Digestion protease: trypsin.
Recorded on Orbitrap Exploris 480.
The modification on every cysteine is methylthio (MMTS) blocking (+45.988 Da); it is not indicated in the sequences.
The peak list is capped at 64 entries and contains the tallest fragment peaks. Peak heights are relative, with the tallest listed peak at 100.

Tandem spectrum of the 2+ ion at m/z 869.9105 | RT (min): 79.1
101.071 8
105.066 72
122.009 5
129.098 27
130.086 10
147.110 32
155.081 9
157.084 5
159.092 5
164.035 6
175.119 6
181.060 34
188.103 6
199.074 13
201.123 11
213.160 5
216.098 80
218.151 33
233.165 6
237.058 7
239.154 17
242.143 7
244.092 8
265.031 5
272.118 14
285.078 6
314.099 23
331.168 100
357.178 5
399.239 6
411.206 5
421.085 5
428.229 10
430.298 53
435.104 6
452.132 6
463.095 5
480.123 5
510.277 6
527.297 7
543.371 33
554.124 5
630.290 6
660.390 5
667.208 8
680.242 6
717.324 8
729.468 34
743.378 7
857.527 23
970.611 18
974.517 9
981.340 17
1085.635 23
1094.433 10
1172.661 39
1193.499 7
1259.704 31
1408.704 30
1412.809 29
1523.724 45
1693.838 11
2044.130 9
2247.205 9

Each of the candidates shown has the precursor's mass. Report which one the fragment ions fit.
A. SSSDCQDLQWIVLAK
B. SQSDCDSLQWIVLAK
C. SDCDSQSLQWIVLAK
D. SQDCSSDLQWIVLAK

D, SQDCSSDLQWIVLAK. How many b and y ions does each candidate match? 6 for A, 8 for B, 6 for C and 12 for D.

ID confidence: 0.99
Annotation:
101.071 → imm. Q
130.086 → y1-NH3
159.092 → imm. W
188.103 → a2
199.074 → b2-NH3
201.123 → y2-NH3
213.160 → int IV
216.098 → b2
218.151 → y2
244.092 → int QD
265.031 → int DC
314.099 → b3-NH3
357.178 → int DLQ
399.239 → int WIV
428.229 → int LQW
430.298 → y4
463.095 → b4-NH3
480.123 → b4
527.297 → int QWIV
729.468 → y6
857.527 → y7
970.611 → y8
1085.635 → y9
1172.661 → y10
1259.704 → y11
1408.704 → y12
1523.724 → y13